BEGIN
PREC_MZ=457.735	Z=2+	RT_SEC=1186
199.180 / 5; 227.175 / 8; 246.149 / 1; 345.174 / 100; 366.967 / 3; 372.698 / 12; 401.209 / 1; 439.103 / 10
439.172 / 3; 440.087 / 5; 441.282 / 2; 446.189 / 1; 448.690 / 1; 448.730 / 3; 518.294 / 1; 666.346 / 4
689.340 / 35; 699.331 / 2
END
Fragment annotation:
mz,ion
666.346,y5
448.730,precursor-H2O^2+
Candidates, best first: {"FTNLEYK": "toss-up, 60%", "another sequence or form": "toss-up, 40%"}
Neutral mass: 913.455 Da

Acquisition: The sample comes from Staphylococcus aureus. Experimental condition: strain: USA300 JE2; material: cells; medium: tryptic soy agar with 100 mM MgCl2; time: 24 h growth; extract: streptavidin enrichment of probe-labelled proteins. Enzyme: trypsin. Mass spectrometer LTQ Orbitrap, fragmentation CID.